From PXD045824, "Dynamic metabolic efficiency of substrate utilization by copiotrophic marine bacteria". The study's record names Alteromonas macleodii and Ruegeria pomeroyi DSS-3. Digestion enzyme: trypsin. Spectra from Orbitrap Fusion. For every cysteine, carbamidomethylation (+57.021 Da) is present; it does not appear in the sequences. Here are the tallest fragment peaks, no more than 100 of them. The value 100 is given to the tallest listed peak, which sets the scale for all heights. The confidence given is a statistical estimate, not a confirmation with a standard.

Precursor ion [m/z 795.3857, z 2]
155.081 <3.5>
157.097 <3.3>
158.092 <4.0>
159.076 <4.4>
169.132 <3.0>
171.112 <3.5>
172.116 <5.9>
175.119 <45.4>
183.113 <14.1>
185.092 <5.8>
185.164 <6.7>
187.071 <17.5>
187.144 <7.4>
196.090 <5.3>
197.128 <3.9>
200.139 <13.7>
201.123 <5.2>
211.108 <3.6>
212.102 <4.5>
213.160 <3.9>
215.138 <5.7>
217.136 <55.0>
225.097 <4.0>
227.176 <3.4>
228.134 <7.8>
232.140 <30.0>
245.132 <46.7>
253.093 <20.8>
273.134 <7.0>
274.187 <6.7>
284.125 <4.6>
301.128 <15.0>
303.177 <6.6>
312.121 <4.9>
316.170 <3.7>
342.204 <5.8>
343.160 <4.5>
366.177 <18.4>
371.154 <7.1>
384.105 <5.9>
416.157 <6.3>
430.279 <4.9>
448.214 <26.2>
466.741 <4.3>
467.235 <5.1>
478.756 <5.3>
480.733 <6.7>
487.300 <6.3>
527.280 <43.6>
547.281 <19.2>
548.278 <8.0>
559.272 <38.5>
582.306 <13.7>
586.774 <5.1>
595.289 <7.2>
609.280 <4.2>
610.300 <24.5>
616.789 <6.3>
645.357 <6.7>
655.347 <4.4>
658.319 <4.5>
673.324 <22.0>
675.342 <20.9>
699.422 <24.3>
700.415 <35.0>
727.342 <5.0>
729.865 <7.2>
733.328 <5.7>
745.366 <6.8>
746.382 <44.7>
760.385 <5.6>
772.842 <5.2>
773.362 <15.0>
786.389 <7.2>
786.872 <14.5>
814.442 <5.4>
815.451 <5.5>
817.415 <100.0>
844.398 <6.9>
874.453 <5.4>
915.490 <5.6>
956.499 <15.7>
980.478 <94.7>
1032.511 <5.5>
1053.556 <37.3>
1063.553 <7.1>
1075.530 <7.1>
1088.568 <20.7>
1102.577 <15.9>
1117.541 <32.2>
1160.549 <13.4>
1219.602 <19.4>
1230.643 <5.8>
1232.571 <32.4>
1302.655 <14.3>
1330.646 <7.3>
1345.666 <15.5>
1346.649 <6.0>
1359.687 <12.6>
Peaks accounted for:
m/z 175.119: y1 +R
m/z 232.140: y2 +G
m/z 448.214: y4 +SE
m/z 547.281: y5 +V
m/z 675.342: y6 +Q
m/z 746.382: y7 +A
m/z 817.415: y8 +A
m/z 980.478: y9 +Y
m/z 1117.541: y10 +H
m/z 559.272: y10²⁺
m/z 1232.571: y11 +D
m/z 616.789: y11²⁺
m/z 1345.666: y12 +L
m/z 673.324: y12²⁺
m/z 729.865: y13²⁺ +L
m/z 245.132: b2 +ML
m/z 610.300: b5 +LDH
m/z 773.362: b6 +Y
m/z 844.398: b7 +A
m/z 158.092: y1-NH3
m/z 658.319: y6-NH3
m/z 217.136: a2
m/z 582.306: a5
m/z 745.366: a6
m/z 786.389: p-H2O²⁺
m/z 786.872: p-NH3²⁺
m/z 159.076: internal-EG-CO
m/z 187.071: internal-EG
m/z 200.139: internal-QV-CO
m/z 225.097: internal-DH-CO
m/z 227.176: internal-LL
m/z 228.134: internal-QV
m/z 253.093: internal-DH
m/z 273.134: internal-HY-CO
m/z 301.128: internal-HY
m/z 342.204: internal-LLD
m/z 366.177: internal-LDH
m/z 416.157: internal-DHY
Suggested sequence: MLLDHYAAQVSEGR 0.90
Mods: none; Precursor mass error: -6.2 ppm; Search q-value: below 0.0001; Source protein: Glycosyl transferase, group 2 family protein (SPO2649, Q5LQ47); Taxon: Ruegeria pomeroyi; Measured neutral mass: 1588.757 Da; Order not shown by the fragments: S11-E12